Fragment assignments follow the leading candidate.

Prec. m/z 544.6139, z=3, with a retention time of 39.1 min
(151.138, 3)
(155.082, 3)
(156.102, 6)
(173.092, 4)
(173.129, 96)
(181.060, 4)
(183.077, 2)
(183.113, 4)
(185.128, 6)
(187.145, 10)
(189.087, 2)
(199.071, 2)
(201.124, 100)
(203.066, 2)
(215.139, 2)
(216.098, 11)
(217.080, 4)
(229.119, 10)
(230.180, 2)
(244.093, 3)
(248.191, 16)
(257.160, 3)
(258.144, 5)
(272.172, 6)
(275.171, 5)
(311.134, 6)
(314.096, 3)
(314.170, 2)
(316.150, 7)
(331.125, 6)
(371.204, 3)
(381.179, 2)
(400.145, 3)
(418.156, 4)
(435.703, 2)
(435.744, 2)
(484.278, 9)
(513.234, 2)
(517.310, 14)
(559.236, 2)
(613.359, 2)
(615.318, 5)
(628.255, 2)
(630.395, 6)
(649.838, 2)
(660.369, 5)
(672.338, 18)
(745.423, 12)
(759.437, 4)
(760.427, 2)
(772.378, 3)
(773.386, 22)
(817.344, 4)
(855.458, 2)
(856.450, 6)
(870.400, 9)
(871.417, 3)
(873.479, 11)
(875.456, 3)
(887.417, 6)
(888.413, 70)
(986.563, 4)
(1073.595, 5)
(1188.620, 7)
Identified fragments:
* 275.171 = y2 +QK
* 517.310 = y3 +K(gg)
* 630.395 = y4 +I
* 745.423 = y5 +D
* 873.479 = y6 +Q
* 986.563 = y7 +L
* 1073.595 = y8 +S
* 1188.620 = y9 +D
* 229.119 = b2 +DI
* 316.150 = b3 +S
* 559.236 = b5 +QD
* 887.417 = b8 +SLQ
* 257.160 = y2-H2O
* 258.144 = y2-NH3
* 856.450 = y6-NH3
* 649.838 = y10-H2O²⁺
* 628.255 = b6-H2O
* 201.124 = a2
* 331.125 = int. SQD
* 418.156 = int. SQDS
Candidate: DISQDSLQDIK(gg)QK
Estimated confidence: almost certain, 99%
PTMs: a diglycine remnant of ubiquitin on K11 | Precursor error: +2.2 ppm | Cleavages seen: 10 of 12 | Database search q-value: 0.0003 | Species: Homo sapiens | Order not shown by the fragments: D1-I2, Q12-K13

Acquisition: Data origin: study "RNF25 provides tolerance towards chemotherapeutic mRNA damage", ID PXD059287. organism=Homo sapiens. Experimental condition: strain: HAP1; material: cells; dose: 5 µM; time: 4 hours; extract: diGly (ubiquitin remnant) peptide enrichment. Digestion of the proteins employed trypsin. Peptides were fragmented with HCD and the spectra were recorded on Q Exactive Plus.